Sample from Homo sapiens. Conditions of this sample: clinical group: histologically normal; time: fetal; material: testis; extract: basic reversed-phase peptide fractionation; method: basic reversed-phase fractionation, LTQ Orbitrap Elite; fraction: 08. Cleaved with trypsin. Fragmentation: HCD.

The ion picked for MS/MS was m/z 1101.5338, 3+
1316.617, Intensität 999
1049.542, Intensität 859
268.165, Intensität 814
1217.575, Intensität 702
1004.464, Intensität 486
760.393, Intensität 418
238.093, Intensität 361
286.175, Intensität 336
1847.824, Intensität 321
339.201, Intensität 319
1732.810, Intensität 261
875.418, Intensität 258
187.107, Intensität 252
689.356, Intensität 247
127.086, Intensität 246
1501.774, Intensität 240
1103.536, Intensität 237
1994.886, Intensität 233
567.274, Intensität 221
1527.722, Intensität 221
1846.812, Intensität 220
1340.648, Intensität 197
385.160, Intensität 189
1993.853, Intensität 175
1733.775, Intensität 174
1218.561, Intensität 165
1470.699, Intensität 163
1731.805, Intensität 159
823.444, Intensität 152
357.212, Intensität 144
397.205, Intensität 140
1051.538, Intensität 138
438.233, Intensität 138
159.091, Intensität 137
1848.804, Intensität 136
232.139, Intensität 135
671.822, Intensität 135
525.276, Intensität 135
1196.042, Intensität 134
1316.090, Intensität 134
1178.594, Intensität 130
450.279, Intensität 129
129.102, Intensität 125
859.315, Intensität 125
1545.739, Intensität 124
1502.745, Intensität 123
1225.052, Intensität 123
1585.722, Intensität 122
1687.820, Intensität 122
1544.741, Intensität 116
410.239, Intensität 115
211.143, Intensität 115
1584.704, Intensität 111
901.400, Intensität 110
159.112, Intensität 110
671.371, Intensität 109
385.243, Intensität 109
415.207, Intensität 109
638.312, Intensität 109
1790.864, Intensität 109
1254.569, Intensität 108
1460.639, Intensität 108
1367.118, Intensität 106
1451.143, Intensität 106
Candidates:
#1 VSVVANTPSGPVEAFDFDEYQ[+0.9840]PEMLEKFR (0.90)
Elemental formula: C149H220N34O49S; Precursor mass error: +9.3 ppm; Bond coverage: 15 of 28; Protein's organism: Homo sapiens; Neutral mass: 3301.580 Da; Residues whose order the peaks leave open: V1-S2, A5-N6, P8-G10, P11-A14, E19-Y20, P22-E23, M24-E26, K27-R29
Identified fragments:
- a2, 159.112
- b2, 187.107
- b3-H2O, 268.165
- b3, 286.175
- internal SVVA, 357.212
- b4, 385.243
- internal PVEA, 397.205
- internal PSGPV, 438.233
- y3, 450.279
- y8^2, 525.276
- internal PSGPVE, 567.274
- b7, 671.371
- y6, 823.444
- y8, 1049.542
- y9, 1178.594
- y19^2, 1196.042
- y22^2, 1316.617
- y23^2, 1367.118
- y25-NH3^2, 1451.143
- y11, 1470.699
- y12, 1585.722
- y13, 1732.810
- y14, 1847.824
- y15, 1994.886